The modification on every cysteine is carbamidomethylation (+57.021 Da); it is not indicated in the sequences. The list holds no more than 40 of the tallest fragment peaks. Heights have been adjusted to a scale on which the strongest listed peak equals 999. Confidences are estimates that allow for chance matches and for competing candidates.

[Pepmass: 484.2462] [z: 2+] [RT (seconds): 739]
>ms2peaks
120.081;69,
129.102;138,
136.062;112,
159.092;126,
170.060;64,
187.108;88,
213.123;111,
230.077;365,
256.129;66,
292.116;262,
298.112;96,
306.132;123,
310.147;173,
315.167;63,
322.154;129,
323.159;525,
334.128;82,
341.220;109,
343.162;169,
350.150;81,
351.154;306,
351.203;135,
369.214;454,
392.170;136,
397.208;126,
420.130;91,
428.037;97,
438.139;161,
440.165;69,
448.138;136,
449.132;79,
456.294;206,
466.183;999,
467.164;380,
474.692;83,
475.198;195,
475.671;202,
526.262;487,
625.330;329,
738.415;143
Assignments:
  526.26 y4
  625.33 y5 +V
  738.42 y6 +L
  230.08 b2 +DN
  343.16 b3 +L
  315.17 a3
First choice: DNLVTRSY 0.90
Modifications: none | Molecular formula: C41H66N12O15 | From protein: Prelamin-A/C (LMNA, P02545) | Position in protein: 639-646 | Residues the ladder does not order: D1-N2, T5-Y8

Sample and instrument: organism=Homo sapiens. No enzymatic digestion preceded the measurement of these peptides. Fragmentation mode: HCD.